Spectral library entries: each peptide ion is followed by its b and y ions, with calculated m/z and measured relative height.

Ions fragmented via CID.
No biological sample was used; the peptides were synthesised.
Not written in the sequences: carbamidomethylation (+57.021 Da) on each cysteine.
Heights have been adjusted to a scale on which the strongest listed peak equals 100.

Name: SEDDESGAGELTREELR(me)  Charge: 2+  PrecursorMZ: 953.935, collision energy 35
```
MZ=302.219|INT=12 = y2+
MZ=431.261|INT=4 = y3+
MZ=530.293|INT=1 = y8++
MZ=558.804|INT=2 = y9++
MZ=560.304|INT=2 = y4+
MZ=594.323|INT=2 = y10++
MZ=622.833|INT=4 = y11++
MZ=666.349|INT=29 = y12++
MZ=716.405|INT=1 = y5+
MZ=730.871|INT=100 = y13++
MZ=788.384|INT=42 = y14++
MZ=791.269|INT=1 = b8+
MZ=817.453|INT=1 = y6+
MZ=845.898|INT=29 = y15++
MZ=848.290|INT=4 = b9+
MZ=910.419|INT=2 = y16++
MZ=930.537|INT=9 = y7+
MZ=1116.601|INT=1 = y9+
MZ=1347.566|INT=2 = b13+
MZ=1476.609|INT=5 = b14+
MZ=1605.651|INT=21 = b15+
MZ=1718.735|INT=5 = b16+
```

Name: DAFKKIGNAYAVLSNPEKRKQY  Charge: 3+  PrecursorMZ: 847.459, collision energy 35
```
MZ=310.140|INT=2 = y2+
MZ=334.140|INT=4 = b3+
MZ=361.719|INT=3 = y5++
MZ=438.235|INT=2 = y3+
MZ=462.235|INT=2 = b4+
MZ=474.767|INT=3 = y7++
MZ=531.788|INT=2 = y8++
MZ=575.304|INT=3 = y9++
MZ=590.330|INT=7 = b5+
MZ=594.336|INT=6 = y4+
MZ=631.846|INT=4 = y10++
MZ=639.846|INT=3 = b12++
MZ=681.380|INT=2 = y11++
MZ=696.388|INT=2 = b13++
MZ=703.414|INT=12 = b6+
MZ=716.899|INT=1 = y12++
MZ=722.431|INT=14 = y5+
MZ=739.904|INT=4 = b14++
MZ=760.435|INT=7 = b7+
MZ=796.925|INT=3 = b15++
MZ=798.431|INT=6 = y13++
MZ=833.949|INT=4 = y14++
MZ=874.478|INT=2 = b8+
MZ=890.971|INT=9 = y15++
MZ=919.481|INT=75 = y16++
MZ=945.515|INT=3 = b9+
MZ=948.526|INT=21 = y7+
MZ=974.020|INT=1 = b18++
MZ=976.023|INT=95 = y17++
MZ=1040.071|INT=100 = y18++
MZ=1052.071|INT=3 = b19++
MZ=1062.569|INT=8 = y8+
MZ=1104.118|INT=14 = y19++
MZ=1108.579|INT=4 = b10+
MZ=1116.118|INT=4 = b20++
MZ=1149.601|INT=12 = y9+
MZ=1177.653|INT=2 = y20++
MZ=1179.616|INT=1 = b11+
MZ=1262.685|INT=7 = y10+
MZ=1278.684|INT=1 = b12+
MZ=1361.754|INT=2 = y11+
MZ=1432.791|INT=1 = y12+
```

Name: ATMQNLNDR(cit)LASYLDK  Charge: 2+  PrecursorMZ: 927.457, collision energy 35
```
MZ=304.133|INT=3 = b3+
MZ=375.224|INT=29 = y3+
MZ=432.191|INT=4 = b4+
MZ=483.766|INT=17 = y8++
MZ=538.287|INT=43 = y4+
MZ=546.234|INT=13 = b5+
MZ=579.782|INT=2 = b10++
MZ=598.301|INT=3 = y10++
MZ=615.301|INT=4 = b11++
MZ=625.319|INT=100 = y5+
MZ=659.318|INT=7 = b6+
MZ=696.356|INT=57 = y6+
MZ=711.865|INT=11 = y12++
MZ=773.361|INT=9 = b7+
MZ=775.894|INT=19 = y13++
MZ=796.891|INT=3 = b14++
MZ=809.440|INT=19 = y7+
MZ=841.414|INT=40 = y14++
MZ=854.404|INT=27 = b15++
MZ=888.388|INT=13 = b8+
MZ=966.525|INT=16 = y8+
MZ=1045.473|INT=5 = b9+
MZ=1081.552|INT=25 = y9+
MZ=1158.557|INT=15 = b10+
MZ=1195.595|INT=37 = y10+
MZ=1229.594|INT=38 = b11+
MZ=1308.679|INT=8 = y11+
MZ=1316.626|INT=11 = b12+
MZ=1422.722|INT=16 = y12+
MZ=1479.690|INT=6 = b13+
MZ=1550.781|INT=6 = y13+
MZ=1592.774|INT=27 = b14+
MZ=1681.821|INT=2 = y14+
MZ=1707.801|INT=6 = b15+
```

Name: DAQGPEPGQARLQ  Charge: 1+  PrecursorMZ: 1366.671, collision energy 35
```
MZ=752.321|INT=5 = b8+
MZ=769.432|INT=37 = y7+
MZ=995.527|INT=4 = y9+
MZ=1052.548|INT=5 = y10+
MZ=1107.518|INT=6 = b11+
MZ=1180.607|INT=1 = y11+
MZ=1220.602|INT=6 = b12+
MZ=1251.644|INT=100 = y12+
```